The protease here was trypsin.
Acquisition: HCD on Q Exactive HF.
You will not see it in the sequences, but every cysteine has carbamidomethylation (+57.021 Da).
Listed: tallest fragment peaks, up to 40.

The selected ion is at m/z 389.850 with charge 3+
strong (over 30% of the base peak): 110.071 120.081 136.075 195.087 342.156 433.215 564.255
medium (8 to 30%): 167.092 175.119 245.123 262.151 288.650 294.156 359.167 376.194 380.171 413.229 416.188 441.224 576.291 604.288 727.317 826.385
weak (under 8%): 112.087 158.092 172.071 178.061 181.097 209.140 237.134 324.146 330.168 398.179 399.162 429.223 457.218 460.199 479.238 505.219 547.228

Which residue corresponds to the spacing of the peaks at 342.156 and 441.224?
With a residue mass of 99.068, valine (V) matches the gap of 99.068.

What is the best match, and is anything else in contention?
FGHVYMGNSR
Match probability: 0.99
Not ruled out: none

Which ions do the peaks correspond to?
imm H 110.071
imm R-NH3 112.087
imm F 120.081
imm Y 136.075
y(1)-NH3 158.092
internal-GH-CO 167.092
internal-GN 172.071
y(1) 175.119
internal-GH 195.087
internal-HV-CO 209.140
internal-HV 237.134
y(2)-NH3 245.123
y(2) 262.151
internal-GHV 294.156
b(3)-H2O 324.146
b(3) 342.156
y(3)-NH3 359.167
y(3) 376.194
a(4) 413.229
y(4)-NH3 416.188
y(4) 433.215
b(4) 441.224
internal-GHVY 457.218
y(5)-NH3 547.228
y(5) 564.255
a(5) 576.291
b(5) 604.288
y(6) 727.317
y(7) 826.385

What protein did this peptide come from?
Cartilage intermediate layer protein 1 (CILP, O75339), residues 507 to 516.

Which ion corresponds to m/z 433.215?
The signal at m/z 433.215 corresponds to y(4), namely the last 4 residues (GNSR), charge 1+.

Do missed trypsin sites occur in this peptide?
None present.